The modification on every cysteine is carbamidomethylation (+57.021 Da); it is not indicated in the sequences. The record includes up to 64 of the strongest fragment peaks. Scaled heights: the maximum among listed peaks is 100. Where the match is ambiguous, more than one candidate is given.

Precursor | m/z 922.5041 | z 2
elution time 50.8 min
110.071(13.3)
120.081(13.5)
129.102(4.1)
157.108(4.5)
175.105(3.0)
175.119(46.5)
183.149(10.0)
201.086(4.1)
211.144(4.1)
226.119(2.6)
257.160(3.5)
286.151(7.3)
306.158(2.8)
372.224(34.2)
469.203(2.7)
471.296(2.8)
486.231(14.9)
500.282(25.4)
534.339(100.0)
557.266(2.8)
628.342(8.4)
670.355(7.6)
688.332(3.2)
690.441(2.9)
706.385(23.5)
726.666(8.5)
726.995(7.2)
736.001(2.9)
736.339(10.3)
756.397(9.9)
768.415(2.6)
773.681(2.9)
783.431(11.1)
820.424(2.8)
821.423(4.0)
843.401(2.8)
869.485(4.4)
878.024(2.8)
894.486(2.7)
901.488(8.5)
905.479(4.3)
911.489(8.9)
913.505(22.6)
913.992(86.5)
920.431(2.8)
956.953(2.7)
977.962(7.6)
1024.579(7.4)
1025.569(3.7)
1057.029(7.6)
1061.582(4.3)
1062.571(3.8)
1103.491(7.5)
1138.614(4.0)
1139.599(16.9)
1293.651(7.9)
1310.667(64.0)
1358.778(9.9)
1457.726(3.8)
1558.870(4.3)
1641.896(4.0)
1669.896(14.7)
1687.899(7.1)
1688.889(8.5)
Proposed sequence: REAEALLQLNGDFLVR, high, 99%
Formula: C81H134N24O25 | Theoretical neutral mass: 1842.9952 Da | Precursor error: -0.8 ppm | Backbone bonds with an ion: 12 of 15 | Protein: SHC-transforming protein 1 (SHC1, P29353) | Species: Homo sapiens | Precursor neutral mass: 1842.994 Da | Order taken from the database: A3-E4, G11-D12, L14-V15
Peak labels: 534.339 y4, 913.992 prec-NH3++, 1310.667 b12, 175.119 y1, 706.385 y6, 913.505 prec-H2O++, 486.231 b4, 1669.896 b15, 120.081 immonium F, 783.431 b7, 1358.778 y12, 911.489 b8, 1688.889 y15 isotope, 1293.651 b12-NH3, 670.355 b6, 1024.579 b9, 286.151 b2, 1687.899 y15, 157.108 y1-H2O, 1558.870 y14, 1061.582 y9, 201.086 int EA, 1641.896 a15, 1138.614 b10, 1457.726 b13, 257.160 y2-NH3, 557.266 b5, 820.424 y7, 469.203 b4-NH3

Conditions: Sample: Homo sapiens. The proteins had been digested by trypsin. Precursor fragmentation: HCD.